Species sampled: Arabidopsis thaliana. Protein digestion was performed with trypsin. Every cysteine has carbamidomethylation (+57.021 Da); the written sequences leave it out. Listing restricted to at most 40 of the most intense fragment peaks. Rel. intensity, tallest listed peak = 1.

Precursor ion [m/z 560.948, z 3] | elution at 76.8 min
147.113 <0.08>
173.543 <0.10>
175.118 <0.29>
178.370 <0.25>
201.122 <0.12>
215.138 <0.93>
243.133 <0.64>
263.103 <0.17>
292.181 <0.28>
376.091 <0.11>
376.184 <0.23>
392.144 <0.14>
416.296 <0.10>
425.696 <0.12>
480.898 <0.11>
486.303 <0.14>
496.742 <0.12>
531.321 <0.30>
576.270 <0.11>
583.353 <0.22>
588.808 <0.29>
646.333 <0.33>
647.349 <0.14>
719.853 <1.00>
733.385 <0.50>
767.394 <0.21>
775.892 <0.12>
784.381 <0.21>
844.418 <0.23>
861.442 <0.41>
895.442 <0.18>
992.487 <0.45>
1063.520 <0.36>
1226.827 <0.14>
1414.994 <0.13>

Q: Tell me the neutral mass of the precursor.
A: 1679.822 Da [(m/z − 1.00728) × 3].

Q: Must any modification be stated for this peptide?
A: Yes. To report: deamidation on N10.

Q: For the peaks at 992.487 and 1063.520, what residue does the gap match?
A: A gap of 71.033 fits alanine (A), residue mass 71.037.

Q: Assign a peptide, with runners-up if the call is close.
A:
- LEFDLAMQSN(+0.98)DLKR 0.98

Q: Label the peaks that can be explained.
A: 175.118 (y(1)) | 215.138 (a(2)) | 243.133 (b(2)) | 263.103 (int. FD) | 376.184 (int. FDL) | 392.144 (int. EFD) | 416.296 (y(3)) | 496.742 (y(8) 2+) | 531.321 (y(4)) | 588.808 (y(10) 2+) | 719.853 (y(12) 2+) | 733.385 (y(6)) | 784.381 (y(13) 2+) | 844.418 (y(7)-NH3) | 861.442 (y(7)) | 992.487 (y(8)) | 1063.520 (y(9))

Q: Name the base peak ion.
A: At m/z 719.853 the ion is y(12) 2+, which denotes the last 12 residues (FDLAMQSNDLKR), charge 2+.

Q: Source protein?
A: Transducin/WD40 repeat-like superfamily protein (TWD40-2, F4KIH8), residues 951 to 964; number of other genes with the same peptide: 6.

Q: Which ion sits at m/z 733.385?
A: The peak at m/z 733.385 comes from y(6), that is, the last 6 residues (SNDLKR), charge 1+.